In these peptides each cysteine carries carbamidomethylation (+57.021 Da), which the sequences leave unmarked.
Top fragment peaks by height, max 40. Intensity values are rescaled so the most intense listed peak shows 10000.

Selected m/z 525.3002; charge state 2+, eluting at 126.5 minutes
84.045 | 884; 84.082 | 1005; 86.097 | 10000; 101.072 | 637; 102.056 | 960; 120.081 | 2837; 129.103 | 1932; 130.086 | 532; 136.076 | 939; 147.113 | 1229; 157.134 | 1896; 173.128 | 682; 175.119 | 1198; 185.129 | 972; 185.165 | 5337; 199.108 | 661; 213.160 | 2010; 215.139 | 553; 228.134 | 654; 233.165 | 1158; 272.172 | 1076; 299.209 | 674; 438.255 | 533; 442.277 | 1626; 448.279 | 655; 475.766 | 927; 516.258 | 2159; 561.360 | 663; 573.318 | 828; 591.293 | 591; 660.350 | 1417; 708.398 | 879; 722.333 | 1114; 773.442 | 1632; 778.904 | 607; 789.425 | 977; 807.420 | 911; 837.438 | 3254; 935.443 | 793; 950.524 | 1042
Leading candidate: VLEM(ox)LTSLK (confidence 0.99)
Modified residues: oxidation on M4 | Explained intensity: 57% | Bonds covered: 6 of 8 | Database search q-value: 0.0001 | Order not fixed by the main ion series: T6-L8
Fragment matches:
- y1, 147.113
- y4, 448.279
- y5, 561.360
- y6, 708.398
- y7, 837.438
- y8, 950.524
- y8^2, 475.766
- b2, 213.160
- y1-18, 129.103
- y1-17, 130.086
- y7-64, 773.442
- a2, 185.165
- LT internal, 215.139
- imm E-18, 84.045
- imm K-17, 84.082
- imm L/I, 86.097
- imm E, 102.056

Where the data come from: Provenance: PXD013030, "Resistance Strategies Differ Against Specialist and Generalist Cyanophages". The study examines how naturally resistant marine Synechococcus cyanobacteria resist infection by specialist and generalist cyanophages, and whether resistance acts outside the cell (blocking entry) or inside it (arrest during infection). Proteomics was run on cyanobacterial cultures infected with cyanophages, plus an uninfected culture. Recorded for this sample: organism: Synechococcus; treatment: cyanophage infection. Proteins were subjected to digestion with trypsin. For these measurements the instrument was Q Exactive and fragmentation was done by HCD.